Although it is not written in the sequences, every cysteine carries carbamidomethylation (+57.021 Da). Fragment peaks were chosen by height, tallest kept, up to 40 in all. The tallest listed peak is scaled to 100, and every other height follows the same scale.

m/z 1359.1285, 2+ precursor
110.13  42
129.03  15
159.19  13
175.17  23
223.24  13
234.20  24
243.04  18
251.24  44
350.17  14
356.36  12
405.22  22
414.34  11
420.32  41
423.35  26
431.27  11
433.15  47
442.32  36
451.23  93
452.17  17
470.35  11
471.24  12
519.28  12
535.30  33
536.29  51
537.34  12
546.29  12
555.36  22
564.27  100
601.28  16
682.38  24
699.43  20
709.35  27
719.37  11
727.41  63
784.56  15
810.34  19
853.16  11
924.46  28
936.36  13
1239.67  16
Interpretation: EAIHLYGPDYGFDTTINQFDWSK
Estimated probability: 99%
PTMs: none
Formula: C126H173N29O39
Error: -0.8 ppm
Matched intensity: 63%
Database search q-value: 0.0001
Assignments: y2 = 234.20 | y3 = 420.32 | y4 = 535.30 | y5 = 682.38 | y6 = 810.34 | y7 = 924.46 | y10 = 1239.67 | b4 = 451.23 | b5 = 564.27 | b6 = 727.41 | b7 = 784.56 | b5-18 = 546.29 | b6-18 = 709.35 | a4 = 423.35 | a5 = 536.29 | a6 = 699.43 | Imm-H = 110.13 | Imm-W = 159.19 | b4 M+1 = 452.17

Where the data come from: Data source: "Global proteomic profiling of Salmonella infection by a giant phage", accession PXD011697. Sample: Salmonella phage SPN3US. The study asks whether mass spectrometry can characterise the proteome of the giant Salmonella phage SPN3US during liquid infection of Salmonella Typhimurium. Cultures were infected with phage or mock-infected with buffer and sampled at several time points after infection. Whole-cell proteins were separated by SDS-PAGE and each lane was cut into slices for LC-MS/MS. Sample details: material: cells; medium: M9CA medium with glucose. Digestion: trypsin. Instrument used: Orbitrap Fusion Lumos. MS2 resolution: low (0.5 m/z tolerance).